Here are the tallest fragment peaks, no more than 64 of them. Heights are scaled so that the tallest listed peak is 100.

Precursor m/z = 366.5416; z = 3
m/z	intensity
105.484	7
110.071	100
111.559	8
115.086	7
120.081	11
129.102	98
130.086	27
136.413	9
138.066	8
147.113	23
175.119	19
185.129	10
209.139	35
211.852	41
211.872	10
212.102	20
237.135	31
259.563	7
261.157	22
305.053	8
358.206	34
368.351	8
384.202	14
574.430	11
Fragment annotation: {"H immonium": 110.071, "F immonium": 120.081, "y1-H2O": 129.102, "y1-NH3": 130.086, "y1": 147.113, "a2": 209.139, "internal PN": 212.102, "b2": 237.135, "y2": 261.157, "y3": 358.206, "b3": 384.202}
Leading candidate: HVFKLDPNK
Posterior probability: 0.99
Modifications: none | Calculated monoisotopic mass: 1096.6029 Da | Error: +0.0 ppm | Bonds covered: 5 of 8 | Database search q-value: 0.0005 | Protein: Heptaprenylglyceryl phosphate synthase (pcrB, O34790) | Organism: Bacillus subtilis | Stretches of unproven order: H1-V2, K4-D6

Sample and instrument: Species of origin: Bacillus subtilis subsp. subtilis str. 168. Recorded for this sample: strain: 168. Digested with trypsin. The data come from Q Exactive.